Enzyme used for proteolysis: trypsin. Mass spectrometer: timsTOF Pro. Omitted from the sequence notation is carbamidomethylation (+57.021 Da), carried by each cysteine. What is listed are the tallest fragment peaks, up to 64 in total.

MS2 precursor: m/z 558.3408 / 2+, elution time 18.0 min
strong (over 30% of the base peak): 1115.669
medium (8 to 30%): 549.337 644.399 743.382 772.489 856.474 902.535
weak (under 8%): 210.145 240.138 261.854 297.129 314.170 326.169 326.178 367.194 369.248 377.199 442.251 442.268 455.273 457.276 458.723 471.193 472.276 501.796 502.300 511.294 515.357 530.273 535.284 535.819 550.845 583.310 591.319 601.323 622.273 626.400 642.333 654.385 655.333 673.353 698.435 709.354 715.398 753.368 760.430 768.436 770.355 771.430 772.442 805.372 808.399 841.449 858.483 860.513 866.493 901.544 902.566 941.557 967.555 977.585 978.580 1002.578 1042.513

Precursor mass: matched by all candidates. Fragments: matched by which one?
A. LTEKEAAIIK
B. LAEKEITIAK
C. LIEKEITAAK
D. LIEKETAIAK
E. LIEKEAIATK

Option A: LTEKEAAIIK.

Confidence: 0.99
Annotated peaks:
* 515.357 = y(5)
* 644.399 = y(6)
* 772.489 = y(7)
* 901.544 = y(8)
* 1002.578 = y(9)
* 501.796 = y(9)(2+)
* 472.276 = b(4)
* 601.323 = b(5)
* 743.382 = b(7)
* 856.474 = b(8)
* 442.268 = y(8)-18(2+)
* 326.169 = b(3)-18
* 583.310 = b(5)-18
* 655.333 = b(6)-17
* 715.398 = a(7)
* 549.337 = prec-18(2+)
* 1115.669 = prec
* 369.248 = internal AAII
* 502.300 = y(9)(2+) isotope